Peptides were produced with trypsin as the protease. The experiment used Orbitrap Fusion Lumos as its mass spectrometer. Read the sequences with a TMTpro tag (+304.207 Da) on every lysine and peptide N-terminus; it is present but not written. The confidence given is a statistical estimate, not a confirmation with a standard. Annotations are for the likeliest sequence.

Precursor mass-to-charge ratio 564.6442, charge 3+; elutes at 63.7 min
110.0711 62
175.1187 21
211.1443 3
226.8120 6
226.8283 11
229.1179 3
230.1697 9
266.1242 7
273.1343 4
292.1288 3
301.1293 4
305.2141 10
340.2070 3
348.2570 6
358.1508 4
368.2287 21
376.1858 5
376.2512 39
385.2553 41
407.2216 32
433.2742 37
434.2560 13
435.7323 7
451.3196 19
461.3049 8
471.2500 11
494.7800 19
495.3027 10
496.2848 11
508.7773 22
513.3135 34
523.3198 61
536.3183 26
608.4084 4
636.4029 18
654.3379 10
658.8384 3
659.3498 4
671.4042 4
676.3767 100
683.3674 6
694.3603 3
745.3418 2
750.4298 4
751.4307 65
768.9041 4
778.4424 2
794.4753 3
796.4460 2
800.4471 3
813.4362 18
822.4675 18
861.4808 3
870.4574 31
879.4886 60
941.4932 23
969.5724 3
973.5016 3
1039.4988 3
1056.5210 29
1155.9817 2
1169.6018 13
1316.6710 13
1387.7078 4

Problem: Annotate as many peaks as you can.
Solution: y1+ +R at 175.1187; y3+ +PL at 385.2553; y4+ +Q at 513.3135; y5+ +Y at 676.3767; y6+ +H at 813.4362; y6++ at 407.2216; y7+ +G at 870.4574; y7++ at 435.7323; y8+ +A at 941.4932; y8++ at 471.2500; y9+ +D at 1056.5210; y10+ +L at 1169.6018; y11+ +F at 1316.6710; y11++ at 658.8384; b1+ +A at 376.2512; b2+ +F at 523.3198; b3+ +L at 636.4029; b4+ +D at 751.4307; b5+ +A at 822.4675; b6+ +G at 879.4886; b7++ +H at 508.7773; b9++ +YQ at 654.3379; y3-NH3+ at 368.2287; y4-H2O+ at 495.3027; y4-NH3+ at 496.2848; y5-NH3+ at 659.3498; y9-NH3+ at 1039.4988; b6-H2O+ at 861.4808; a1+ at 348.2570; a3+ at 608.4084; a5+ at 794.4753; int PL at 211.1443; int LD at 229.1179; int AGH at 266.1242; int HY-CO at 273.1343; int YQ at 292.1288; int HY at 301.1293; int GHY at 358.1508; int FLD at 376.1858; imm. H at 110.0711; intact tag at 305.2141

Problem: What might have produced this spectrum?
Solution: AFLDAGHYQPLR
Confidence: high, 99%
Could also be: none close

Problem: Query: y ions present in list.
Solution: y1, y3, y4, y5, y6, y7, y8, y9, y10 and y11.

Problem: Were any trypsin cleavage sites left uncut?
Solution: No.

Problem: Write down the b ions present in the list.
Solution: b1, b2, b3, b4, b5, b6, b7 and b9.

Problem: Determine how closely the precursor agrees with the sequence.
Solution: The error is -0.5 ppm, given a calculated m/z of 564.6445.